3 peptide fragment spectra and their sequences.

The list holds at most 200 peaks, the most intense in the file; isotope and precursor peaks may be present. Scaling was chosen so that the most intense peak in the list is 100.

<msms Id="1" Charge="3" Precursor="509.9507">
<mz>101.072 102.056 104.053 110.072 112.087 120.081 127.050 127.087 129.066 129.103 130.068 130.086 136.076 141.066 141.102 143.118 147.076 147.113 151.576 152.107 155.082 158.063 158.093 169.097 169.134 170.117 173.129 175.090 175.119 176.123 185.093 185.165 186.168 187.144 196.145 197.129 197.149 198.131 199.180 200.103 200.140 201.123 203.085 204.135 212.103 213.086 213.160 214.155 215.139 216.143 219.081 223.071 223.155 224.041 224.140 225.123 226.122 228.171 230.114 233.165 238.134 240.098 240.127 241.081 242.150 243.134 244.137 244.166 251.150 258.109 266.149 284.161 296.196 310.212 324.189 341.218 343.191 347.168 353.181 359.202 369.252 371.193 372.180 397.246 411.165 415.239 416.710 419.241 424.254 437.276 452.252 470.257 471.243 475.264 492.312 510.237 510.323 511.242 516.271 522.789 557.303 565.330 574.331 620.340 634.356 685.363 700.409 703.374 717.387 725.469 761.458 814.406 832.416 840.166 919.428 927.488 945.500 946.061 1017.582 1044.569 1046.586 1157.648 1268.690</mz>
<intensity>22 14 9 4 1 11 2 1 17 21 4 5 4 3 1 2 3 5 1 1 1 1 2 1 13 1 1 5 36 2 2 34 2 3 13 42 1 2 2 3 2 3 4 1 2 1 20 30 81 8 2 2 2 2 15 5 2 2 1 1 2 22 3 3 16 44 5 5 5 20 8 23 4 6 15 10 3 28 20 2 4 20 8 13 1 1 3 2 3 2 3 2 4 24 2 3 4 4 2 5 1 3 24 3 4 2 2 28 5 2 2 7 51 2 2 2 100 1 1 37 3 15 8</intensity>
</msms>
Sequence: IEQLVLEEVKGDR
Conf.: very high, 99%
Other candidates: none close
Modifications: none
Chemical formula: C66H114N18O23
Precursor mass error: -0.1 ppm
Explained intensity: 67%
Protein match: Ferredoxin--NADP reductase 2 (yumC, O05268)
Protein's organism: Bacillus subtilis
Neutral mass: 1526.830 Da
Peak annotations:
ion	m/z
immonium Q	101.072
immonium E	102.056
immonium R-NH3	112.087
y1-NH3	158.093
y1	175.119
y1 isotope	176.123
LV-CO internal	185.165
LV-CO internal isotope	186.168
LV internal	213.160
QL-CO internal	214.155
a2	215.139
a2 isotope	216.143
b2-H2O	225.123
VK internal	228.171
EQ-CO internal	230.114
y4 2+	238.134
EQ-H2O internal	240.098
QL internal	242.150
b2	243.134
b2 isotope	244.137
EQ internal	258.109
QLV internal	341.218
y3	347.168
b3-H2O	353.181
b3	371.193
LEE internal	372.180
y7 2+	416.710
VLEE internal	471.243
y4	475.264
y9 2+	522.789
y5-NH3	557.303
b5-H2O	565.330
y5	574.331
y11-H2O 2+	634.356
y6-H2O	685.363
y6	703.374
y7-H2O	814.406
y7	832.416
y8-H2O	927.488
y8	945.500
y9	1044.569
y10	1157.648
y11-NH3	1268.690

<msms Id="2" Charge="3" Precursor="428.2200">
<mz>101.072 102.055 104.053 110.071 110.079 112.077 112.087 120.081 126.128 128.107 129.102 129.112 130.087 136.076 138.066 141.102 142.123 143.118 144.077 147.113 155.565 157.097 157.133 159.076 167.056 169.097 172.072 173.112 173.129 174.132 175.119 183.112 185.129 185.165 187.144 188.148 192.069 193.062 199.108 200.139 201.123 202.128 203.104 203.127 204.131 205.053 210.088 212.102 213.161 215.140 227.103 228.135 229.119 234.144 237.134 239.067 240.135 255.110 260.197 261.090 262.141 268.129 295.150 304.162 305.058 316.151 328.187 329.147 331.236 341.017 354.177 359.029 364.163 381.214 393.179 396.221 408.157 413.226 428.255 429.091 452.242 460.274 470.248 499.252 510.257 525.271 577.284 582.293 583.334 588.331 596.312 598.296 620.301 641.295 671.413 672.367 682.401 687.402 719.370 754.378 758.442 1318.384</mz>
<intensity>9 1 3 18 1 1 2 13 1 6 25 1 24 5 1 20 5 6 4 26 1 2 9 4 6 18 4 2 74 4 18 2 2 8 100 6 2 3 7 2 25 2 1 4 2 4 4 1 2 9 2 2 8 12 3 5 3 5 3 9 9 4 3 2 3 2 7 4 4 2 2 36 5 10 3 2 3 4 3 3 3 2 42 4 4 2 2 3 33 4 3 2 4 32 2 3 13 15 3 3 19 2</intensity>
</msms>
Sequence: SLPEHVNLMDK
Conf.: very high, 99%
Other candidates: none close
Modifications: none
Chemical formula: C55H91N15O18S
Precursor mass error: -0.4 ppm
Explained intensity: 26%
Protein match: Uncharacterized protein YwhD (ywhD, P70996)
Protein's organism: Bacillus subtilis
Neutral mass: 1281.638 Da
Peak annotations:
ion	m/z
immonium E	102.055
immonium M	104.053
immonium H	110.071
y1-H2O	129.102
y1-NH3	130.087
y1	147.113
a2	173.129
a2 isotope	174.132
b2-H2O	183.112
b2	201.123
b2 isotope	202.128
y2	262.141
PEH internal	364.163
y3	393.179
y5	620.301
y6	719.370

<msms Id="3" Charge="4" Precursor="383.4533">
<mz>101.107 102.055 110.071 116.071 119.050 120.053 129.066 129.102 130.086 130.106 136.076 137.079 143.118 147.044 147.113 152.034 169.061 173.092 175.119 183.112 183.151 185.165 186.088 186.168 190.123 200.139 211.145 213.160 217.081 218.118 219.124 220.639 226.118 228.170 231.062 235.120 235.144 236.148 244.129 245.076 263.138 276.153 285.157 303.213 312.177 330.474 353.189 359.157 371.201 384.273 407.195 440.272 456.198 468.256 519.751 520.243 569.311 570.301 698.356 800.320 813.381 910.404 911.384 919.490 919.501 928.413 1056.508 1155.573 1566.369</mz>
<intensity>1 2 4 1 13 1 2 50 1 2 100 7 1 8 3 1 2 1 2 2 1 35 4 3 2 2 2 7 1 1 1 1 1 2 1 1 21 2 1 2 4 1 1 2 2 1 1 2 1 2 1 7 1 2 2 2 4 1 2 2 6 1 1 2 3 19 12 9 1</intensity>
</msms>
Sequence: YVIVKDDEEHRK
Conf.: very high, 99%
Other candidates: none close
Modifications: none
Chemical formula: C67H107N19O22
Precursor mass error: +0.2 ppm
Explained intensity: 83%
Protein match: Sporulation-control protein spo0M (spo0M, P71088)
Protein's organism: Bacillus subtilis
Neutral mass: 1529.784 Da
Peak annotations:
ion	m/z
immonium K	101.107
immonium E	102.055
immonium H	110.071
y1-H2O	129.102
y1-NH3	130.086
y1-H2O isotope	130.106
immonium Y	136.076
immonium Y isotope	137.079
y1	147.113
VI-CO internal	185.165
VI-CO internal isotope	186.168
VI internal	213.160
DE-CO internal	217.081
y3 2+	220.639
VK internal	228.170
DD internal	231.062
a2	235.144
a2 isotope	236.148
KD internal	244.129
DE internal	245.076
b2	263.138
y4-H2O 2+	276.153
y4 2+	285.157
y2	303.213
KDD internal	359.157
y6 2+	407.195
y3	440.272
y7-NH3 2+	456.198
y8-H2O 2+	519.751
y8-NH3 2+	520.243
y4	569.311
y5	698.356
y6	813.381
y7-H2O	910.404
y7-NH3	911.384
y7	928.413
y8	1056.508
y9	1155.573

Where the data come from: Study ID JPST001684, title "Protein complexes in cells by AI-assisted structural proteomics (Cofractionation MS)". The specimen is from Bacillus subtilis subsp. subtilis str. 168. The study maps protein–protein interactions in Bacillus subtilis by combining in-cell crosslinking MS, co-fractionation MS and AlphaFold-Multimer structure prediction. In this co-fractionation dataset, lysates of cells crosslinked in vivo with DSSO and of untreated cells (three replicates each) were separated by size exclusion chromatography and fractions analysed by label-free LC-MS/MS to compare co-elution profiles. Digestion enzyme: trypsin. Tandem mass spectra were obtained on Q Exactive.